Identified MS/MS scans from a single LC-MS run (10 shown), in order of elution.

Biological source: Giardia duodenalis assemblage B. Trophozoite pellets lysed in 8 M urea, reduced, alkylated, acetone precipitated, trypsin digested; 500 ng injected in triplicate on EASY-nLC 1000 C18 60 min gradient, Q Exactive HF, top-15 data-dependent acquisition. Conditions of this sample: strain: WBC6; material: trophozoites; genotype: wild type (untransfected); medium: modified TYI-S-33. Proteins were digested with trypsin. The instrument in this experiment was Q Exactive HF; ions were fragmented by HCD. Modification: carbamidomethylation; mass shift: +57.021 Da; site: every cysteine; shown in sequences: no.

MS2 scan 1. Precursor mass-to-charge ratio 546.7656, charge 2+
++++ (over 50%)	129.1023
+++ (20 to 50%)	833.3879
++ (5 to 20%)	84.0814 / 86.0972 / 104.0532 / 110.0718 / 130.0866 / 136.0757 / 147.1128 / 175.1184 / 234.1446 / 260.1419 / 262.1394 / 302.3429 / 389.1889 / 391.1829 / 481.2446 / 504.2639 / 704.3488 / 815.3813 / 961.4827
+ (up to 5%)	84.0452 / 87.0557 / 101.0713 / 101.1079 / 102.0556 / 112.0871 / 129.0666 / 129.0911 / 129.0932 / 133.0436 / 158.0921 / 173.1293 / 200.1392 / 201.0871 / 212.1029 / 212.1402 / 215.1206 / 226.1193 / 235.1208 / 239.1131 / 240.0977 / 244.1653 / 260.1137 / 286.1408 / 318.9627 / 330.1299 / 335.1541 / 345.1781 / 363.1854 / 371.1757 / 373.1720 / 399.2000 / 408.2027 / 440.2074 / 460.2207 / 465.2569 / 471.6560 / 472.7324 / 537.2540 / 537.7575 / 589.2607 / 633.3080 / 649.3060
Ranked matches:
#1 MKEAEIEDK, near certain, 99%
Assigned peaks: 147.1128 (y1) | 262.1394 (y2) | 391.1829 (y3) | 504.2639 (y4) | 633.3080 (y5) | 704.3488 (y6) | 833.3879 (y7) | 961.4827 (y8) | 481.2446 (y8²⁺) | 260.1419 (b2) | 389.1889 (b3) | 460.2207 (b4) | 589.2607 (b5) | 129.1023 (y1-H2O) | 130.0866 (y1-NH3) | 373.1720 (y3-H2O) | 815.3813 (y7-H2O) | 472.7324 (y8-NH3²⁺) | 371.1757 (b3-H2O) | 537.7575 (parent-H2O²⁺) | 201.0871 (internal-EA) | 330.1299 (internal-EAE) | 84.0452 (imm(E-H2O)) | 84.0814 (imm(K-NH3)) | 86.0972 (imm(L/I)) | 101.1079 (imm(K)) | 102.0556 (imm(E)) | 104.0532 (imm(M))

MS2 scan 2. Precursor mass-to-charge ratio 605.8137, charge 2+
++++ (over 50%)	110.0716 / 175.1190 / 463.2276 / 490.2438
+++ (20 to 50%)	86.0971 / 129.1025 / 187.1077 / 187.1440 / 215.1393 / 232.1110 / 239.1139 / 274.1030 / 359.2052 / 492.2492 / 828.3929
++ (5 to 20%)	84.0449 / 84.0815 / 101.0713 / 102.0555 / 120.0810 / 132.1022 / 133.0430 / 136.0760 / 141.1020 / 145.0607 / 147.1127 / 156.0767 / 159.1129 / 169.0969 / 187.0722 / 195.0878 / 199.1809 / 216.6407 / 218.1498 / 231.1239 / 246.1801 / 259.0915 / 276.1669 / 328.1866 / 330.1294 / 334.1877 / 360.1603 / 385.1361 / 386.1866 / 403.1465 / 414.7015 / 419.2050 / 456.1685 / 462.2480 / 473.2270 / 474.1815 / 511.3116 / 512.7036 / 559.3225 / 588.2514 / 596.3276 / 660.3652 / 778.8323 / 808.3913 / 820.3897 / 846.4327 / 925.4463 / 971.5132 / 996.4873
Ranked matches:
#1 TIAPPNGAQGER, very likely, 90%
Assigned peaks: 175.1190 (y1) | 828.3929 (y8) | 414.7015 (y8²⁺) | 925.4463 (y9) | 463.2276 (y9²⁺) | 996.4873 (y10) | 215.1393 (b2) | 187.1440 (a2) | 84.0449 (imm(E-H2O)) | 86.0971 (imm(L/I)) | 101.0713 (imm(Q)) | 102.0555 (imm(E))

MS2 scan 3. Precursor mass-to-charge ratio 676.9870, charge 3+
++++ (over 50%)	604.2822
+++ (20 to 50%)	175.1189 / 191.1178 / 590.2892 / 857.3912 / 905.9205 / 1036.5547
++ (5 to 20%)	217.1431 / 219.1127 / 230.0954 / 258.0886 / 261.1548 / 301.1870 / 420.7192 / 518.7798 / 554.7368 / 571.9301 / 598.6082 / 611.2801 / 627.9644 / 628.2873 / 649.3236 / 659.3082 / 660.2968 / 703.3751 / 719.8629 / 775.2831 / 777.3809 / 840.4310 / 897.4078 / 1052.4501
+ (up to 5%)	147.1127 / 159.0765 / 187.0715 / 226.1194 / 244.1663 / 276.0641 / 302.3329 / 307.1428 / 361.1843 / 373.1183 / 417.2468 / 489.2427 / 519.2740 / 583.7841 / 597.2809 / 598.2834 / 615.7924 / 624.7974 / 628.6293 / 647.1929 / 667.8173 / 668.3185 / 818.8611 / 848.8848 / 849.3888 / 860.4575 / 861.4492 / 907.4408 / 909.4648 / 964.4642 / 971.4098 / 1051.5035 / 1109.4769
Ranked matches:
#1 FAPCDCNKPVHITQADR, near certain, 99%
Assigned peaks: 175.1189 (y1) | 361.1843 (y3) | 489.2427 (y4) | 590.2892 (y5) | 703.3751 (y6) | 840.4310 (y7) | 420.7192 (y7²⁺) | 1036.5547 (y9) | 518.7798 (y9²⁺) | 719.8629 (y12²⁺) | 777.3809 (y13²⁺) | 857.3912 (y14²⁺) | 571.9301 (y14³⁺) | 905.9205 (y15²⁺) | 604.2822 (y15³⁺) | 627.9644 (y16³⁺) | 219.1127 (b2) | 848.8848 (y14-NH3²⁺) | 897.4078 (y15-NH3²⁺) | 191.1178 (a2) | 159.0765 (internal-AD-CO) | 187.0715 (internal-AD) | 230.0954 (internal-PC-CO) | 258.0886 (internal-PC) | 276.0641 (internal-CD) | 373.1183 (internal-PCD) | 647.1929 (internal-PCDCN) | 775.2831 (internal-PCDCNK) | 849.3888 (y14-NH3²⁺ M+1)

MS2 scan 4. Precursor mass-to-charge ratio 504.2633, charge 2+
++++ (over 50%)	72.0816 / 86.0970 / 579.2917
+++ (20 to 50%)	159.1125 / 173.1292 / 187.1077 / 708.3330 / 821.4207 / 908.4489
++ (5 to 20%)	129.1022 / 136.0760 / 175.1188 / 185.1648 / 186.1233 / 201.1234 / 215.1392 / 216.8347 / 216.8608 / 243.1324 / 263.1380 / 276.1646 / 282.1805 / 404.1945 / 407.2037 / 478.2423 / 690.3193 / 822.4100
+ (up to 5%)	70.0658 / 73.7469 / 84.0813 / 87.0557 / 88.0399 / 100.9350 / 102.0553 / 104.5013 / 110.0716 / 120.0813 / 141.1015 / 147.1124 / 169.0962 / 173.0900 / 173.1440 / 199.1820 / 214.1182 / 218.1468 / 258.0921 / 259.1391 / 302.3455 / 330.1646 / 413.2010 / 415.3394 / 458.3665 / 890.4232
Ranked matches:
#1 VSLETAMTR, near certain, 99%
Assigned peaks: 175.1188 (y1) | 276.1646 (y2) | 407.2037 (y3) | 478.2423 (y4) | 579.2917 (y5) | 708.3330 (y6) | 821.4207 (y7) | 908.4489 (y8) | 187.1077 (b2) | 259.1391 (y2-NH3) | 690.3193 (y6-H2O) | 169.0962 (b2-H2O) | 282.1805 (b3-H2O) | 159.1125 (a2) | 173.0900 (internal-TA) | 173.1292 (internal-SL-CO) | 201.1234 (internal-SL) | 215.1392 (internal-LE-CO) | 243.1324 (internal-LE) | 330.1646 (internal-SLE) | 72.0816 (imm(V)) | 86.0970 (imm(L/I)) | 102.0553 (imm(E))

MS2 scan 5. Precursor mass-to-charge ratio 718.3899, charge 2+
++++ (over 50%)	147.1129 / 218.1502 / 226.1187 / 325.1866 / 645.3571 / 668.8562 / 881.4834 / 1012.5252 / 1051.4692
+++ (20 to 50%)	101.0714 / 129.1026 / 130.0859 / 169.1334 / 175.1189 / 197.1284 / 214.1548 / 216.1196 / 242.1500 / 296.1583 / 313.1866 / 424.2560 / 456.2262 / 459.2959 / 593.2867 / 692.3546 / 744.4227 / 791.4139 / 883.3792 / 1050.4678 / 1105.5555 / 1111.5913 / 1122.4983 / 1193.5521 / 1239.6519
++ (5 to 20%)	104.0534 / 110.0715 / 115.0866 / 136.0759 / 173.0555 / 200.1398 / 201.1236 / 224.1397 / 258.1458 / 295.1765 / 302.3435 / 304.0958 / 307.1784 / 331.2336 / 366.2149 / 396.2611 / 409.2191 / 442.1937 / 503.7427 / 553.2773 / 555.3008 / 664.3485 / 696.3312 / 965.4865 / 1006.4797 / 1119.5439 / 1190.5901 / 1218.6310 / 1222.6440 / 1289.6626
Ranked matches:
#1 VPQVMHVGEGALAK, near certain, 99%
Assigned peaks: 147.1129 (y1) | 218.1502 (y2) | 331.2336 (y3) | 459.2959 (y5) | 645.3571 (y7) | 744.4227 (y8) | 881.4834 (y9) | 1012.5252 (y10) | 1111.5913 (y11) | 1239.6519 (y12) | 668.8562 (y13²⁺) | 197.1284 (b2) | 325.1866 (b3) | 424.2560 (b4) | 555.3008 (b5) | 692.3546 (b6) | 1105.5555 (b11) | 553.2773 (b11²⁺) | 1218.6310 (b12) | 1289.6626 (b13) | 129.1026 (y1-H2O) | 130.0859 (y1-NH3) | 200.1398 (y2-H2O) | 201.1236 (y2-NH3) | 307.1784 (b3-H2O) | 169.1334 (a2) | 396.2611 (a4) | 226.1187 (internal-PQ) | 242.1500 (internal-GAL) | 313.1866 (internal-GALA) | 456.2262 (internal-PQVM) | 593.2867 (internal-PQVMH) | 101.0714 (imm(Q)) | 104.0534 (imm(M)) | 110.0715 (imm(H))

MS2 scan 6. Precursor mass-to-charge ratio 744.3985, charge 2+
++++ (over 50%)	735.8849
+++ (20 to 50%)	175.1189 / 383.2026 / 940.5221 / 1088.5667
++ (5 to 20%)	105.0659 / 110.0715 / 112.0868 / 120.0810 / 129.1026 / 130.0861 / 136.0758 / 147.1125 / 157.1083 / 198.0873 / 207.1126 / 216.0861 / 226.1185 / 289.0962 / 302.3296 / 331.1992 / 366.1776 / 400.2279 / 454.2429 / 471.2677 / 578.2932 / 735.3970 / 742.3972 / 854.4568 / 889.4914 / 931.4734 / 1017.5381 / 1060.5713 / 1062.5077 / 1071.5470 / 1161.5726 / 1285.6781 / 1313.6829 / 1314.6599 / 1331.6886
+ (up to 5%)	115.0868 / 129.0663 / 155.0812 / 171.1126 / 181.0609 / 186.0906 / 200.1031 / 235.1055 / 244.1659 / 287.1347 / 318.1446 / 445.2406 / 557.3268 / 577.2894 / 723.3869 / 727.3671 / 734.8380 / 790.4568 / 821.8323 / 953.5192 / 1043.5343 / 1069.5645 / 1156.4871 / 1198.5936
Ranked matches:
#1 RGIVMGQFQAPQR, near certain, 99%
Assigned peaks: 175.1189 (y1) | 400.2279 (y3) | 471.2677 (y4) | 931.4734 (y8) | 1062.5077 (y9) | 1161.5726 (y10) | 1331.6886 (y12) | 557.3268 (b5) | 742.3972 (b7) | 445.2406 (b8²⁺) | 1017.5381 (b9) | 1088.5667 (b10) | 1313.6829 (b12) | 157.1083 (y1-H2O) | 383.2026 (y3-NH3) | 454.2429 (y4-NH3) | 1314.6599 (y12-NH3) | 1071.5470 (b10-NH3) | 1060.5713 (a10) | 1285.6781 (a12) | 735.3970 (parent-H2O²⁺) | 735.8849 (parent-NH3²⁺) | 171.1126 (internal-GI) | 200.1031 (internal-QA) | 226.1185 (internal-PQ) | 112.0868 (imm(R-NH3)) | 120.0810 (imm(F))

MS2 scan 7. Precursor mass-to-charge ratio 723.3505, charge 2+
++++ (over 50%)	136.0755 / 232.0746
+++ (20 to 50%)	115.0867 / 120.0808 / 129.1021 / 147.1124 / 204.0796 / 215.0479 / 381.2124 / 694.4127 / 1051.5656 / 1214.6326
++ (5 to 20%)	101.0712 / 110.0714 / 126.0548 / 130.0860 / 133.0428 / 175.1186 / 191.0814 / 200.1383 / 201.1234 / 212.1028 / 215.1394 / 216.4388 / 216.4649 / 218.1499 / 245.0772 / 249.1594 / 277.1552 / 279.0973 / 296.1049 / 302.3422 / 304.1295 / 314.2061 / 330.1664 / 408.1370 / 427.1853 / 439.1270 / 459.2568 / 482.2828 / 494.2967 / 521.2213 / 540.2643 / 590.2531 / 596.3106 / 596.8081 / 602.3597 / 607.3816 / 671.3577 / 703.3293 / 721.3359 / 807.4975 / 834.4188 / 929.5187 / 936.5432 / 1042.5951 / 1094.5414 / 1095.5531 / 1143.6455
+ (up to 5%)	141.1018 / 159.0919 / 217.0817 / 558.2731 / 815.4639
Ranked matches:
#1 ACYDELSLIYAK, near certain, 99%
Assigned peaks: 147.1124 (y1) | 218.1499 (y2) | 381.2124 (y3) | 494.2967 (y4) | 607.3816 (y5) | 694.4127 (y6) | 807.4975 (y7) | 936.5432 (y8) | 1051.5656 (y9) | 1214.6326 (y10) | 232.0746 (b2) | 129.1021 (y1-H2O) | 130.0860 (y1-NH3) | 200.1383 (y2-H2O) | 201.1234 (y2-NH3) | 204.0796 (a2) | 217.0817 (internal-DE-CO) | 245.0772 (internal-DE) | 249.1594 (internal-IY-CO) | 277.1552 (internal-IY) | 279.0973 (internal-YD) | 314.2061 (internal-LSL) | 330.1664 (internal-ELS) | 408.1370 (internal-YDE) | 439.1270 (internal-CYD) | 521.2213 (internal-YDEL) | 133.0428 (imm(C(cam))) | 136.0755 (imm(Y))
Probably co-isolated: ACATLNNVINSIR, 2+, precursor 723.38. Ions: 175.1186 (y1) | 602.3597 (y5) | 929.5187 (y8) | 1042.5951 (y9) | 1143.6455 (y10)

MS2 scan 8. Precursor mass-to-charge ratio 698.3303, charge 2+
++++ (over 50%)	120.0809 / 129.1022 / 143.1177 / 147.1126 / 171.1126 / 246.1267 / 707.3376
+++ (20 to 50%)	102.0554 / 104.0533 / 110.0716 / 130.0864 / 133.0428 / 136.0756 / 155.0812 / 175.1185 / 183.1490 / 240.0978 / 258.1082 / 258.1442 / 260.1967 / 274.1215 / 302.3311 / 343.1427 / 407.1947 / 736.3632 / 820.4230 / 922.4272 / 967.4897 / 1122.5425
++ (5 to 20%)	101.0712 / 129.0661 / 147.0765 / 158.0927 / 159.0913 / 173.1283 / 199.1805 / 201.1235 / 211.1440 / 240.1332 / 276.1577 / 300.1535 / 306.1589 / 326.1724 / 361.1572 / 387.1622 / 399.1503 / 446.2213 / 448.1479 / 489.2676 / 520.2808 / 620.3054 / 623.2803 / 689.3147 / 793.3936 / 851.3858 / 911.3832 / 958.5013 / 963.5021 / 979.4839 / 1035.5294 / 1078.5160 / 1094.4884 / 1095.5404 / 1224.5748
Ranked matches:
#1 CISLADISTEMR, very likely, 90%
Assigned peaks: 175.1185 (y1) | 306.1589 (y2) | 623.2803 (y5) | 736.3632 (y6) | 851.3858 (y7) | 922.4272 (y8) | 1122.5425 (y10) | 274.1215 (b2) | 361.1572 (b3) | 158.0927 (y1-NH3) | 343.1427 (b3-H2O) | 133.0428 (a1) | 246.1267 (a2) | 300.1535 (internal-LAD) | 102.0554 (imm(E)) | 104.0533 (imm(M))

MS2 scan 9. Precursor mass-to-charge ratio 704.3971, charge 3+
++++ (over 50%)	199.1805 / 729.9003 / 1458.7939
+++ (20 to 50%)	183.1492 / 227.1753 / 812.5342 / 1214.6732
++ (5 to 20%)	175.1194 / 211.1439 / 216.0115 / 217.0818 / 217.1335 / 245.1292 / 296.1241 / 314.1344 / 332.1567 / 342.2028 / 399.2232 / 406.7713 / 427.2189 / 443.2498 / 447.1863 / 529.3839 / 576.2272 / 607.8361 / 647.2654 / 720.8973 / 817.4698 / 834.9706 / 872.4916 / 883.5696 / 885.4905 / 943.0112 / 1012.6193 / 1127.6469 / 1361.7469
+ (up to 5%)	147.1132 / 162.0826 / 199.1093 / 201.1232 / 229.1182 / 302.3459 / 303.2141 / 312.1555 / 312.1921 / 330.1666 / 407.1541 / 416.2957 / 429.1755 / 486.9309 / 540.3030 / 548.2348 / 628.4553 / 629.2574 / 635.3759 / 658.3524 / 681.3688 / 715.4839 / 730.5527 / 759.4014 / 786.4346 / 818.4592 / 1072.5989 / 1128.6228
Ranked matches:
#1 IIDTPIPFSDEAPSVLIKR, near certain, 99%
Assigned peaks: 175.1194 (y1) | 303.2141 (y2) | 416.2957 (y3) | 529.3839 (y4) | 628.4553 (y5) | 715.4839 (y6) | 812.5342 (y7) | 406.7713 (y7²⁺) | 883.5696 (y8) | 1012.6193 (y9) | 1127.6469 (y10) | 1214.6732 (y11) | 607.8361 (y11²⁺) | 1361.7469 (y12) | 681.3688 (y12²⁺) | 1458.7939 (y13) | 729.9003 (y13²⁺) | 786.4346 (y14²⁺) | 834.9706 (y15²⁺) | 885.4905 (y16²⁺) | 943.0112 (y17²⁺) | 227.1753 (b2) | 342.2028 (b3) | 443.2498 (b4) | 540.3030 (b5) | 720.8973 (y13-H2O²⁺) | 635.3759 (b6-H2O) | 199.1805 (a2) | 183.1492 (internal-PI-CO) | 199.1093 (internal-TP) | 201.1232 (internal-ID-CO) | 211.1439 (internal-PI) | 217.0818 (internal-DT) | 217.1335 (internal-PF-CO) | 229.1182 (internal-ID) | 245.1292 (internal-PF) | 296.1241 (internal-DTP-H2O) | 312.1555 (internal-IDT-H2O) | 312.1921 (internal-TPI) | 314.1344 (internal-DTP) | 330.1666 (internal-IDT) | 427.2189 (internal-IDTP) | 447.1863 (internal-PFSD) | 576.2272 (internal-PFSDE) | 647.2654 (internal-PFSDEA)
Probably co-isolated: SSYSILTPDLWK, 2+, precursor 705.37. Ions: 147.1132 (y1) | 658.3524 (y5) | 759.4014 (y6) | 872.4916 (y7) | 1072.5989 (y9)

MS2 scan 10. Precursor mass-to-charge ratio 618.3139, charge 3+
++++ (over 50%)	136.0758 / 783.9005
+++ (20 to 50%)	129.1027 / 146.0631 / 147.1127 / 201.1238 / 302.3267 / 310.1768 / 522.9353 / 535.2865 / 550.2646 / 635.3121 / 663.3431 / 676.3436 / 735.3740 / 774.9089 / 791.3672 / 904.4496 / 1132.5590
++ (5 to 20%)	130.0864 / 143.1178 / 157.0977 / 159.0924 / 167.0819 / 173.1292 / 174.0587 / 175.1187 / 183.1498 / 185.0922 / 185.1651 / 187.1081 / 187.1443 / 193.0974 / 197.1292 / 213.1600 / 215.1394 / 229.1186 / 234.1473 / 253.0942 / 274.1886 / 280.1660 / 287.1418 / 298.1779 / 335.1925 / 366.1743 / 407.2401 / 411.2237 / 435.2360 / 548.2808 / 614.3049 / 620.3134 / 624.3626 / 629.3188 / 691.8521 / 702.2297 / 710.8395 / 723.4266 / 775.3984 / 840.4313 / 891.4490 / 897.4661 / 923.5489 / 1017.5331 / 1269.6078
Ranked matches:
#1 (+42.01)-MLPSLHDILDQHTYK, near certain, 99%
Assigned peaks: 147.1127 (y1) | 310.1768 (y2) | 411.2237 (y3) | 548.2808 (y4) | 676.3436 (y5) | 791.3672 (y6) | 904.4496 (y7) | 1017.5331 (y8) | 1132.5590 (y9) | 1269.6078 (y10) | 635.3121 (y10²⁺) | 691.8521 (y11²⁺) | 735.3740 (y12²⁺) | 783.9005 (y13²⁺) | 522.9353 (y13³⁺) | 840.4313 (y14²⁺) | 174.0587 (b1) | 287.1418 (b2) | 129.1027 (y1-H2O) | 130.0864 (y1-NH3) | 146.0631 (a1) | 157.0977 (internal-PS-CO) | 167.0819 (internal-PS-H2O) | 173.1292 (internal-SL-CO) | 185.0922 (internal-PS) | 201.1238 (internal-SL) | 229.1186 (internal-DI) | 253.0942 (internal-HD) | 280.1660 (internal-LPS-H2O) | 298.1779 (internal-LPS) | 366.1743 (internal-LHD) | 435.2360 (internal-PSLH) | 550.2646 (internal-PSLHD) | 663.3431 (internal-PSLHDI) | 136.0758 (imm(Y))